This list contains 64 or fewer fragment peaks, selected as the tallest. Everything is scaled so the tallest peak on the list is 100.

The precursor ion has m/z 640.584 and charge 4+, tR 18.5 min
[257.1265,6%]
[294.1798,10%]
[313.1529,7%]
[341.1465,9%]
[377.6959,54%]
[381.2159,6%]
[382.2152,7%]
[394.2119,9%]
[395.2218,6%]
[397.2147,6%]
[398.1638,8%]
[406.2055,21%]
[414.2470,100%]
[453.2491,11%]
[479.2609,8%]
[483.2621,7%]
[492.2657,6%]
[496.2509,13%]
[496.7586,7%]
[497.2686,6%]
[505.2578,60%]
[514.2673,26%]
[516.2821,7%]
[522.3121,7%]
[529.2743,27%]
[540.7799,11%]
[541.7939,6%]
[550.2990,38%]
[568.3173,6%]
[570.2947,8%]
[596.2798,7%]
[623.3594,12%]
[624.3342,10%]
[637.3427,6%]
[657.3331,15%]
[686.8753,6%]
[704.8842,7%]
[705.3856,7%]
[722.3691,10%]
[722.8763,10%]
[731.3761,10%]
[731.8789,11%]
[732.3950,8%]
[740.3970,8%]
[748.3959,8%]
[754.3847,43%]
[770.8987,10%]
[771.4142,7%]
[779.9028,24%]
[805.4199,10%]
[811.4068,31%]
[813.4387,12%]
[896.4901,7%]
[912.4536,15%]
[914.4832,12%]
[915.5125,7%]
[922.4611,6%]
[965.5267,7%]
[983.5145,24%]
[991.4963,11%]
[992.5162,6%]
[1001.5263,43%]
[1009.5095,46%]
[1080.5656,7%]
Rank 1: ASTAGKPSLTSPPVGGAAPTGPQDPAAR [99%]
Chemical formula: C109H179N33O38; Calculated monoisotopic mass: 2558.3089 Da; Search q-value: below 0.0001; Observed mass: 2558.307 Da
Ions assigned:
414.2470 → y4
529.2743 → y5
657.3331 → y6
754.3847 → y7
377.6959 → y7^2
811.4068 → y8
406.2055 → y8^2
912.4536 → y9
1009.5095 → y10
505.2578 → y10^2
540.7799 → y11^2
731.3761 → y16^2
779.9028 → y17^2
516.2821 → b6
1001.5263 → b11
740.3970 → b17^2
991.4963 → y10-H2O
496.2509 → y10-H2O^2
722.3691 → y16-H2O^2
770.8987 → y17-H2O^2
313.1529 → b4-H2O
896.4901 → b10-H2O
983.5145 → b11-H2O
492.2657 → b11-H2O^2
1080.5656 → b12-H2O
731.8789 → b17-NH3^2
257.1265 → int GGAA
294.1798 → int PPV
341.1465 → int PQD
381.2159 → int SPPV
453.2491 → int PVGGAA
479.2609 → int PPVGGA
722.8763 → y16-H2O^2 iso1

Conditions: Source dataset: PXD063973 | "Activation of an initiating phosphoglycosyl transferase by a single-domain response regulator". The sample analysed here came from Myxococcus xanthus DK 1622. The sample: strain: DK1622 background; material: cells. Proteins were subjected to digestion with trypsin. Peptides were fragmented with HCD and the spectra were recorded on Orbitrap Exploris 480.